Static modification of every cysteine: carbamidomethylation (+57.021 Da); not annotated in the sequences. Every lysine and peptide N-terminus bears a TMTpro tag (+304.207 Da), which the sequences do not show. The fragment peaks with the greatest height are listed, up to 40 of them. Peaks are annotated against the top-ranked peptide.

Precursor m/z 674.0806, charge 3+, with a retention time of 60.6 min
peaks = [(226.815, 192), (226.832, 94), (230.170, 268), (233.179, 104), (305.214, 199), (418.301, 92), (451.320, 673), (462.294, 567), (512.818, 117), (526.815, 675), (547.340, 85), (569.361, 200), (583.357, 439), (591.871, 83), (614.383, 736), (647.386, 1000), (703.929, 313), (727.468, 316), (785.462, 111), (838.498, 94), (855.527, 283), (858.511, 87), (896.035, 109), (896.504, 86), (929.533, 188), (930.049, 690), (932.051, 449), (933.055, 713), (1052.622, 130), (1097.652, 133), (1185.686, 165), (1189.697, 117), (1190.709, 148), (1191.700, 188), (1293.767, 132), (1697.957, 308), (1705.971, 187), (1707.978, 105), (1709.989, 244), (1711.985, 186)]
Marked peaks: 451.320 is y1 | 614.383 is y2 | 727.468 is y3 | 855.527 is y4 | 1097.652 is y6 | 462.294 is b3(2+) | 1052.622 is b4 | 526.815 is b4(2+) | 583.357 is b5(2+) | 1293.767 is b6 | 647.386 is b6(2+) | 703.929 is b7(2+) | 785.462 is b8(2+) | 838.498 is y4-NH3 | 305.214 is cleaved tag
Sequence: KADEIQIYK
Estimated probability: 0.99
PTMs: only the fixed ones
Formula: C74[13C]21H157N15[15N]6O25
Monoisotopic mass: 2019.2186 Da
Matched intensity: 53%
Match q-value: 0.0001
Measured neutral mass: 2019.220 Da
Residues the ladder does not order: K1-D3

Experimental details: The sample was digested using trypsin. Spectra were acquired on Orbitrap Fusion Lumos.